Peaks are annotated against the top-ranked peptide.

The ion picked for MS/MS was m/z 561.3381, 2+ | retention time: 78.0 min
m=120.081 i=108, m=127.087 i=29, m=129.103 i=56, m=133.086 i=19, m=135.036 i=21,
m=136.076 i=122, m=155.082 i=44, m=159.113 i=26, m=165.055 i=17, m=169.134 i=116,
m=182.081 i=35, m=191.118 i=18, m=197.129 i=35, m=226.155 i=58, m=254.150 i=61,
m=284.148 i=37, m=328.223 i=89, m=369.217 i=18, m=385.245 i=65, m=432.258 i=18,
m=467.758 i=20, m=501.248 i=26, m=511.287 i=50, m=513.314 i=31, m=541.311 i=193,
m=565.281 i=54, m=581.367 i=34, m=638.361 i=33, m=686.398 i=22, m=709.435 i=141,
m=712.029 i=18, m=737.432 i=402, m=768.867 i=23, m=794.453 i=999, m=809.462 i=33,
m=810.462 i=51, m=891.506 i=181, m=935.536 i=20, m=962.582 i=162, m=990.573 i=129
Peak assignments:
127.087 → int. GP-CO
155.082 → int. GP
169.134 → int. PV-CO
197.129 → int. PV
254.150 → int. PVG
328.223 → y3
369.217 → b7²⁺
385.245 → y4
513.314 → a5
541.311 → b5
581.367 → y6
638.361 → b6
709.435 → a7
737.432 → b7
794.453 → b8
891.506 → b9
962.582 → a10
990.573 → b10
Match: RPSSLPVGPVL
Estimated confidence: 99%
Modified residues: none
Formula: C51H88N14O14
Precursor mass error: +1.1 ppm
Explained intensity: 76%
Backbone bonds with an ion: 6 of 10
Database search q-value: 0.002
Protein: Oxysterol-binding protein-related protein 9 (OSBPL9, Q96SU4)
Position in protein: 235-245
Species: Homo sapiens
Neutral mass: 1120.662 Da

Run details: Derived from Homo sapiens. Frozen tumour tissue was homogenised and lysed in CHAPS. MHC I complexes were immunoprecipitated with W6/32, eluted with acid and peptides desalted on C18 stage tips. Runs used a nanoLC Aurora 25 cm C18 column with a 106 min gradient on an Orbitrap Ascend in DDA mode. The sample: material: primary tumor tissue (colon); clinical group: colorectal adenocarcinoma; extract: HLA class I peptides (W6/32 immunoprecipitation). Enzyme: none (no digestion step). Source instrument: Orbitrap Ascend.